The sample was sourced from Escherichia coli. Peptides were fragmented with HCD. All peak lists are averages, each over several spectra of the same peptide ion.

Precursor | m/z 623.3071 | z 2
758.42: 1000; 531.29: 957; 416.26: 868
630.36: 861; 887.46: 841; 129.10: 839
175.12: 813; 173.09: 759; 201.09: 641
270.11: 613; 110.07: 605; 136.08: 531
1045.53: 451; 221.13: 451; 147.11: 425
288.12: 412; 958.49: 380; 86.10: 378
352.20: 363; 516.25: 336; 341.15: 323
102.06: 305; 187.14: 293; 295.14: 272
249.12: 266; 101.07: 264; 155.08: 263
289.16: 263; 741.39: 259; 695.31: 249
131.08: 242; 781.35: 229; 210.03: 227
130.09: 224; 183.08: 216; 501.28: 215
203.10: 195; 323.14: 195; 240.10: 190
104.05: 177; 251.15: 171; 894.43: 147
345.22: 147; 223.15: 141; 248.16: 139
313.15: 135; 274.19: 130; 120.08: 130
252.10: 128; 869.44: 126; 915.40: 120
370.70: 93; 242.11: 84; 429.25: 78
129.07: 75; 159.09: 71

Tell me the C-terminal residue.
Arginine [R].

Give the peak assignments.
y1 (175.12); y2 (274.19); y3 (345.22); y4 (416.26); y5 (531.29); y6 (630.36); y7 (758.42); y8 (887.46); y9 (958.49); y10 (1045.53); b2 (201.09); b3 (288.12); y7-NH3 (741.39); y7-H2O^2 (370.70); y8-H2O (869.44); b2-H2O (183.08); b3-H2O (270.11); b4-H2O (341.15); a1 (102.06); a2 (173.09); imm. Q (101.07)

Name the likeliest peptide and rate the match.
EASAEQVDAAVR (prob. 0.99)

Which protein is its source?
Gamma-aminobutyraldehyde dehydrogenase (patD, P77674), residues 35 to 46.